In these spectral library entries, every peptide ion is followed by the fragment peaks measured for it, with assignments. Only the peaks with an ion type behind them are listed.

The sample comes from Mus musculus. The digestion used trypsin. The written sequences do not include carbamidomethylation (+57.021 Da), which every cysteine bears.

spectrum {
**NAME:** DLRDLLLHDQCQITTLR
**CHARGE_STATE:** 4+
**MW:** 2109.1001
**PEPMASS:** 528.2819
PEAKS
- 101.071, 8 = imm. Q
- 110.072, 16 = imm. H
- 133.043, 8 = imm. C(cam)
- 158.092, 4 = y1-NH3
- 175.119, 22 = y1
- 187.143, 5 = internal IT-CO
- 197.129, 9 = internal IT-H2O
- 201.122, 5 = a2
- 215.139, 3 = internal IT
- 253.092, 4 = internal HD
- 271.177, 7 = y2-NH3
- 288.203, 9 = y2
- 389.251, 23 = y3
- 488.782, 8 = b8++
- 490.297, 100 = y4
- 500.249, 5 = b4
- 546.296, 23 = b9++
- 603.383, 23 = y5
- 610.325, 38 = b10++
- 613.332, 10 = b5
- 636.320, 4 = y10++
- 681.828, 7 = b11-NH3++
- 690.338, 21 = b11++
- 726.411, 12 = b6
- 745.365, 4 = b12-H2O++
- 754.371, 19 = b12++
- 811.504, 3 = a7
- 839.495, 21 = b7
- 976.551, 7 = b8
- 1091.573, 6 = b9
}
Confidence in the match: 99%

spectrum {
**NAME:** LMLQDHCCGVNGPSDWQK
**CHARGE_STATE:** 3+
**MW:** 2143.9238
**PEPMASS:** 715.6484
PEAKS
- 101.071, 6 = imm. Q
- 104.053, 9 = imm. M
- 110.072, 7 = imm. H
- 129.102, 19 = y1-H2O
- 130.086, 9 = y1-NH3
- 147.113, 15 = y1
- 159.091, 16 = imm. W
- 217.137, 100 = a2
- 242.149, 6 = internal LQ
- 245.132, 44 = b2
- 253.092, 4 = internal DH
- 257.160, 8 = y2-H2O
- 258.144, 10 = y2-NH3
- 275.172, 11 = y2
- 300.118, 6 = internal PSD
- 315.144, 6 = internal WQ
- 358.215, 4 = b3
- 380.683, 14 = y6++
- 461.250, 26 = y3
- 494.232, 4 = internal LQDH
- 576.276, 11 = y4
- 663.311, 13 = y5
- 738.357, 4 = b6
- 760.361, 32 = y6
- 772.823, 7 = y13++
- 817.383, 38 = y7
- 830.330, 5 = y14++
- 885.851, 9 = y15-NH3++
- 894.365, 4 = y15++
- 898.388, 5 = b7
- 914.403, 13 = y8-NH3
- 931.424, 43 = y8
- 942.392, 21 = y16-NH3++
- 950.905, 20 = y16++
- 1007.914, 4 = y17-NH3++
- 1008.409, 6 = y17-NH3++ iso1
- 1016.426, 9 = y17++
- 1087.512, 8 = y10
- 1115.444, 19 = b9
- 1214.503, 10 = b10
- 1247.549, 4 = y11
- 1407.576, 5 = y12
}
Confidence in the match: 99%

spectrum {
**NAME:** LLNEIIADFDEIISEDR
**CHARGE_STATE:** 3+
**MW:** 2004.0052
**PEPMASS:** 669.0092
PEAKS
- 102.055, 11 = imm. E
- 120.081, 45 = imm. F
- 173.129, 4 = internal IS-CO
- 175.119, 27 = y1
- 185.128, 4 = internal IA
- 199.181, 19 = a2
- 201.123, 6 = internal IS
- 215.139, 6 = internal EI-CO
- 217.081, 4 = internal SE
- 226.081, 4 = internal NE-H2O
- 227.175, 12 = b2
- 228.133, 5 = internal LN
- 235.108, 5 = internal DF-CO
- 243.134, 4 = internal EI
- 244.093, 15 = internal NE
- 245.076, 11 = internal DE
- 263.102, 12 = internal DF
- 273.118, 5 = y2-NH3
- 290.146, 20 = y2
- 300.156, 5 = internal IAD
- 341.217, 7 = b3
- 357.177, 22 = internal LNE
- 378.130, 6 = internal DFD
- 392.147, 6 = internal FDE
- 419.186, 12 = y3
- 449.167, 7 = internal ADFD
- 453.238, 4 = b4-NH3
- 470.261, 29 = b4
- 506.220, 73 = y4
- 555.351, 9 = a5
- 566.316, 7 = b5-NH3
- 583.344, 20 = b5
- 602.285, 4 = y5-NH3
- 619.304, 100 = y5
- 696.429, 7 = b6
- 732.387, 27 = y6
- 767.462, 4 = b7
- 843.427, 4 = y7-H2O
- 861.427, 16 = y7
- 882.501, 5 = b8
- 976.460, 13 = y8
- 1238.563, 5 = y10
- 1273.645, 4 = b11
- 1309.587, 5 = y11
}
Confidence in the match: 99%